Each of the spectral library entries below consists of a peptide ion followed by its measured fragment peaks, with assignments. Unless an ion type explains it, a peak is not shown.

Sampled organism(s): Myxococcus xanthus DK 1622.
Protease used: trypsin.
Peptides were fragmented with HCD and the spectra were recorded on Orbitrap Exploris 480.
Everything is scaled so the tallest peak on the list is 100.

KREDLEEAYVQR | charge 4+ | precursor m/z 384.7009
286.15[22] [y2-NH3]
303.18[100] [y2]
402.25[95] [y3]
450.73[28] [b7^2]
477.24[15] [b8-H2O^2]
486.24[46] [b8^2]
501.28[9] [a4]
529.27[12] [b4]
771.40[11] [b6]
971.48[12] [b8]
Match probability: 99%

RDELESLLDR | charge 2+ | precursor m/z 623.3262
272.13[14] [b2]
273.12[14] [y2-NH3]
386.20[6] [y3-NH3]
401.18[12] [b3]
422.21[10] [b7^2]
603.34[15] [y5]
614.32[20] [parent-H2O^2]
614.81[100] [parent-NH3^2]
643.30[15] [b5]
714.37[5] [y6-H2O]
730.33[8] [b6]
732.39[5] [y6]
843.42[38] [b7]
845.47[17] [y7]
956.50[13] [b8]
974.52[15] [y8]
1054.51[6] [b9-NH3]
1071.53[66] [b9]
1089.54[20] [y9]
Match probability: 99%